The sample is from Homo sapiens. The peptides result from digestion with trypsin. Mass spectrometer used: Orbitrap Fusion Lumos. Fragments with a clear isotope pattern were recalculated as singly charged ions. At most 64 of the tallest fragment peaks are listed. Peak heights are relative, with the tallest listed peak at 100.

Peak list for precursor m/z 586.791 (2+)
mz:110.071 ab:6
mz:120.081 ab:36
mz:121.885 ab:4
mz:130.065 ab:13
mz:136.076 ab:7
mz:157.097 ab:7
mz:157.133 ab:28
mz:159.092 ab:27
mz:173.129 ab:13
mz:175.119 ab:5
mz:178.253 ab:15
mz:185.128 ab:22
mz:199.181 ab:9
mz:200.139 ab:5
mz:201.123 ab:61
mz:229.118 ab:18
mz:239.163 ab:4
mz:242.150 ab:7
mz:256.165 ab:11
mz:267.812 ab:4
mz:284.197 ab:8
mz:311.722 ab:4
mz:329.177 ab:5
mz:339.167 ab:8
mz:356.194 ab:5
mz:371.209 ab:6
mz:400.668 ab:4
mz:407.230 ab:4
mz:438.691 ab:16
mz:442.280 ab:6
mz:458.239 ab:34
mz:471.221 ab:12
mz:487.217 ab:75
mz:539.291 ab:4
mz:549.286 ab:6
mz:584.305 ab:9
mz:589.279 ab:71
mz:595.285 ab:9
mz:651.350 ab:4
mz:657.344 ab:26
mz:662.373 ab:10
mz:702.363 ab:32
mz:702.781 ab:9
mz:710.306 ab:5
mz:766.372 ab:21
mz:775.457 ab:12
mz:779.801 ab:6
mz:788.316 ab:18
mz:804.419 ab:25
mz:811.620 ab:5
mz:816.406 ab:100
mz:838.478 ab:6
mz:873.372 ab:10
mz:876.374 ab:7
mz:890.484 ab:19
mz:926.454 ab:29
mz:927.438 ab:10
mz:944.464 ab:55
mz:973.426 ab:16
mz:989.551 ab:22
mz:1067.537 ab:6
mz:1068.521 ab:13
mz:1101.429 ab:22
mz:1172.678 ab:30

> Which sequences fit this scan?
1. DLQNLMSWR(+10.01) (prob. 99%)

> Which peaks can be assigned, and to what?
185.128: y1
371.209: y2
458.239: y3
589.279: y4
702.363: y5
816.406: y6
944.464: y7
229.118: b2
471.221: b4
584.305: b5
926.454: y7-H2O
927.438: y7-NH3
339.167: b3-H2O
201.123: a2
242.150: LQ internal
356.194: LQN internal
159.092: immonium W

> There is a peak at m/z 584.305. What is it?
At m/z 584.305: b5, corresponding to the first 5 residues (DLQNL), charge 1+.

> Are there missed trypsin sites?
None present.

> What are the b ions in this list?
b2, b4 and b5.